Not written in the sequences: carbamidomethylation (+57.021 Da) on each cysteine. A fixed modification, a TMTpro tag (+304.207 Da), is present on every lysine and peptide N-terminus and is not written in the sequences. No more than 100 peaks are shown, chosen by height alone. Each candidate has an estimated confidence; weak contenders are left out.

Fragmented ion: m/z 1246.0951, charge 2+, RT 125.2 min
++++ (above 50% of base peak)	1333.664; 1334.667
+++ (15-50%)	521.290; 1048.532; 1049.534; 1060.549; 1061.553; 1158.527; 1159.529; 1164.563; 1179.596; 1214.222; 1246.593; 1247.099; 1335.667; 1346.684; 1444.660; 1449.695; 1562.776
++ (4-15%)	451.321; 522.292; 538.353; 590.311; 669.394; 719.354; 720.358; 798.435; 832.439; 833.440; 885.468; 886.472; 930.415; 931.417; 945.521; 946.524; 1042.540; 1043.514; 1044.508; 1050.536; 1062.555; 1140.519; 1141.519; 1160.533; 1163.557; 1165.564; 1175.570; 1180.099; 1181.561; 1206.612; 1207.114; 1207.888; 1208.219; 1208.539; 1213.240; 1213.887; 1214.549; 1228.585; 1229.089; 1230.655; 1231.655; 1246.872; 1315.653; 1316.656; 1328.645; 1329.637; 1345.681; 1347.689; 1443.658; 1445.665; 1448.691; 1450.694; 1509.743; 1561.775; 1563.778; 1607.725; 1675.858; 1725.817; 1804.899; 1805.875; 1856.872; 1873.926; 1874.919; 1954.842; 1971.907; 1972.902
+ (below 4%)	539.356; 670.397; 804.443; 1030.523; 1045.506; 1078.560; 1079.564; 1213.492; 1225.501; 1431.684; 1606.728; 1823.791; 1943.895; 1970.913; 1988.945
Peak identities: y1+ +K (451.321) | y2+ +S (538.353) | y3+ +M (669.394) | y4+ +E (798.435) | y5+ +S (885.468) | y6+ +Y (1048.532) | y7+ +D (1163.557) | y9+ +GL (1333.664) | y10+ +D (1448.691) | y11+ +L (1561.775) | y14+ +S(+79.97)EI (1970.913) | b2+ +TD (521.290) | b5+ +S(+79.97)EI (930.415) | b7+ +LD (1158.527) | b10+ +GLD (1443.658) | b11+ +Y (1606.728) | y6-H2O+ (1030.523) | y9-H2O+ (1315.653) | b3-H3PO4+ (590.311) | b4-H3PO4+ (719.354) | b5-H3PO4+ (832.439) | b6-H3PO4+ (945.521) | b7-H3PO4+ (1060.549) | b7-H2O+ (1140.519) | b9-H3PO4+ (1230.655) | b10-H3PO4+ (1345.681) | b2+ isotope (522.292) | y2+ isotope (539.356) | y3+ isotope (670.397) | b4-H3PO4+ isotope (720.358) | b5-H3PO4+ isotope (833.440) | y5+ isotope (886.472) | b5+ isotope (931.417) | b6-H3PO4+ isotope (946.524) | y6+ isotope (1049.534) | y6+ 2nd isotope (1050.536) | b7-H3PO4+ isotope (1061.553) | b7-H3PO4+ 2nd isotope (1062.555) | b7-H2O+ isotope (1141.519) | b7+ isotope (1159.529) | b7+ 2nd isotope (1160.533) | y7+ isotope (1164.563) | y7+ 2nd isotope (1165.564) | b9-H3PO4+ isotope (1231.655) | y9+ isotope (1334.667) | y9+ 2nd isotope (1335.667) | b10-H3PO4+ isotope (1346.684) | b10-H3PO4+ 2nd isotope (1347.689) | b10+ isotope (1444.660) | b10+ 2nd isotope (1445.665) | b11+ isotope (1607.725)
What it could be:
- TDS(+79.97)EILDGLDYSEMSK, probability 98%
Modifications: phosphorylation on S3; Monoisotopic mass: 2490.1734 Da; Precursor error: +0.9 ppm; Matched intensity: 68%; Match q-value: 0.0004; From protein: cAMP-dependent protein kinase regulatory subunit (PF3D7_1223100, Q7KQK0); Order taken from the database: T1-D2, S3-I5, G8-L9

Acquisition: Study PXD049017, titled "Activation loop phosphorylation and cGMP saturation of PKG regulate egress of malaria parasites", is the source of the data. The sample was taken from Plasmodium falciparum 3D7. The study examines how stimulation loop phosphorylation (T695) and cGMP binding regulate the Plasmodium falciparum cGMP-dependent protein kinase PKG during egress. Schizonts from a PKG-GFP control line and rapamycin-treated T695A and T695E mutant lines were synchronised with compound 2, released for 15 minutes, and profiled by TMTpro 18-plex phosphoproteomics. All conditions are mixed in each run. The sample: strain: 3D7; material: schizonts; treatment: compound 2 for 2 h then washout for 15 min; extract: phosphopeptides (SMOAC TiO2 and Fe-NTA), high pH reversed-phase fraction; tmt mix: PKG-GFP control, pkg T695A and pkg T695E lines (rapamycin treated), 3 biological x 2 technical replicates; fraction: 4. Proteins were proteolysed with trypsin. Setup: Orbitrap Eclipse, CID.